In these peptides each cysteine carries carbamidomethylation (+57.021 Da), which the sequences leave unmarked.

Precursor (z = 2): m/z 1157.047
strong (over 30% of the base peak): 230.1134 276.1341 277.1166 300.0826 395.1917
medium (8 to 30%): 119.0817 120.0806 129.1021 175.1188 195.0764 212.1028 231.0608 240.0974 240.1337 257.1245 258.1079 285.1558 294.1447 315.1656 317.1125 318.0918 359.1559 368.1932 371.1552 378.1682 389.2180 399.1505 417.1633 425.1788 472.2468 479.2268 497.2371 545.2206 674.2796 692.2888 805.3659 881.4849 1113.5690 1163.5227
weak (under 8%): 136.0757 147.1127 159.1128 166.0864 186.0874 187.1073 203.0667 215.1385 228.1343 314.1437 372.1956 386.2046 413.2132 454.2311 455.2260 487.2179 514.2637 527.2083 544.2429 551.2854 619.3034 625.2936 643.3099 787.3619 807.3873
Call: DDSVQFITQEITEQQGVTQF (prob. 0.99)
Chemical formula: C100H153N25O38
Matched intensity: 74%
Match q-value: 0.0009
Precursor neutral mass: 2312.079 Da
Residues the ladder does not order: T8-E10, I11-Q15, G16-V17
Assignments:
120.08: imm F
159.11: internal SV-28
166.09: y1
186.09: internal QG
187.11: internal SV
203.07: a2
212.10: internal TQ-18
215.14: internal IT
228.13: internal VQ
230.11: internal TQ
231.06: b2
240.10: internal QE-18
257.12: internal QQ
258.11: internal QE
276.13: y2-18
277.12: y2-17
285.16: internal QGV
294.14: y2
300.08: b3-18
314.14: internal QQG
315.17: internal SVQ
318.09: b3
359.16: internal TQE
378.17: y3-17
386.20: internal QGVT
389.22: internal QFI
395.19: y3
399.15: b4-18
413.21: internal QQGV
417.16: b4
487.22: internal TEQQ
527.21: b5-18
545.22: b5
551.29: y5
674.28: b6-18
692.29: b6
787.36: b7-18
805.37: b7
1163.52: b10

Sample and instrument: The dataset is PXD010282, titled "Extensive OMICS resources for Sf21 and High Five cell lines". The study covers Spodoptera frugiperda and Trichoplusia ni. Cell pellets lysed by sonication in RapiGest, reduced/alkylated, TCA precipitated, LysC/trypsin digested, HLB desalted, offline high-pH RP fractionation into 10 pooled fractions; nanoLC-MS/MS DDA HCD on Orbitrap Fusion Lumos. Conditions of this sample: strain: Sf21; material: cells; extract: tryptic peptides, high pH reversed-phase prefractionated; method: MaxQuant Andromeda peak list, HCD FTMS. The protein sample was treated with trypsin for digestion. Fragments with a clear isotope pattern were recalculated as singly charged ions.